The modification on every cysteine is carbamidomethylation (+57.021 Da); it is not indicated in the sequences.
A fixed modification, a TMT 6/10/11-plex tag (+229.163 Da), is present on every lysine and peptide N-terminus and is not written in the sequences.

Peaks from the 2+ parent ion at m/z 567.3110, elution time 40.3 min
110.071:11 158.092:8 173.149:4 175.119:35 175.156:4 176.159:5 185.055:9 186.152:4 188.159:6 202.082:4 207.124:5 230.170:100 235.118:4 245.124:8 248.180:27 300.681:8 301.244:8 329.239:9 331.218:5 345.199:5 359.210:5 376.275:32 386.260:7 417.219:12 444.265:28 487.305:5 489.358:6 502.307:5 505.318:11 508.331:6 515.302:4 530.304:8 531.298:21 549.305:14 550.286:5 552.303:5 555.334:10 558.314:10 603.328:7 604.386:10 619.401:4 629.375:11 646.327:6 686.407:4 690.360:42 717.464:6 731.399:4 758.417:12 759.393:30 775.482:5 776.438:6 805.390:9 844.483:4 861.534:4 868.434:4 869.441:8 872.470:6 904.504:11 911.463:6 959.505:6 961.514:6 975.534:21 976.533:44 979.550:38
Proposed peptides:
* VDSPMLSR (near certain, 99%)
Error: -3.4 ppm
Matched intensity: 42%
Bond coverage: 6 of 7
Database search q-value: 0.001
Residues whose order the peaks leave open: P4-M5
Annotation:
  230.170 whole tag
  690.360 y_6
  175.119 y_1
  759.393 b_5
  444.265 b_2
  531.298 b_3
  329.239 b_1
  805.390 y_7
  301.244 a_1
  245.124 y_2-NH3
  158.092 y_1-NH3
  603.328 y_5
  959.505 b_7
  872.470 b_6
  731.399 a_5
  844.483 a_6

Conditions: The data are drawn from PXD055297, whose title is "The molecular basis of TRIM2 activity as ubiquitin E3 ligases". The study covers Homo sapiens and Mus musculus. Enzyme used for proteolysis: trypsin. Fragmentation used: HCD.